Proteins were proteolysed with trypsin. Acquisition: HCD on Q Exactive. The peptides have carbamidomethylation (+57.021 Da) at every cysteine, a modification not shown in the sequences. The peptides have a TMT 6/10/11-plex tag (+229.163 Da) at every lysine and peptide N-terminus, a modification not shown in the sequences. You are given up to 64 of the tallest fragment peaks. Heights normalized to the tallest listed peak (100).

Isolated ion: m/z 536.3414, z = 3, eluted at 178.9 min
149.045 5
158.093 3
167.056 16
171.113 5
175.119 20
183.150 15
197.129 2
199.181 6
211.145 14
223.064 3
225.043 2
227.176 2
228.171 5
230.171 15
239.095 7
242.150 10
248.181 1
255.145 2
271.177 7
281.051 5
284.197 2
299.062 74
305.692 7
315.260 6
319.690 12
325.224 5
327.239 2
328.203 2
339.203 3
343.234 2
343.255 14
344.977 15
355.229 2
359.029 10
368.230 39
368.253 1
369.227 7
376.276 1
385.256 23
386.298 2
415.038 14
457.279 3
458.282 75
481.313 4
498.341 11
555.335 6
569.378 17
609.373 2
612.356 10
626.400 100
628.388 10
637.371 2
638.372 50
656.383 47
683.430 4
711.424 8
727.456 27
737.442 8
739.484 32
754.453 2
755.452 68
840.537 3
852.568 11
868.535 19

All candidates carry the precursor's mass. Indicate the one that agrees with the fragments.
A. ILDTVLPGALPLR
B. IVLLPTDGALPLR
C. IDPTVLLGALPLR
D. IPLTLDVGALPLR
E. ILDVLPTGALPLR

(C)
Looking at matched b and y ions, we get 6 for A, 6 for B, 13 for C, 6 for D and 7 for E.

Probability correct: 99%
Peak labels: y1-NH3 158.09; internal LG 171.11; y1 175.12; internal LP-CO 183.15; internal LL-CO 199.18; internal LP 211.15; internal LL 227.18; cleaved tag 230.17; internal LGA 242.15; y2-NH3 271.18; internal LLG 284.20; a1 315.26; internal GALP 339.20; b1 343.26; y3-NH3 368.23; y3 385.26; b2 458.28; y4-NH3 481.31; y4 498.34; b3 555.34; y5 569.38; y6-NH3 609.37; y6 626.40; a4 628.39; b4-H2O 638.37; b4 656.38; a5 727.46; b5-H2O 737.44; y7 739.48; b5 755.45; a6 840.54; y8 852.57; b6 868.54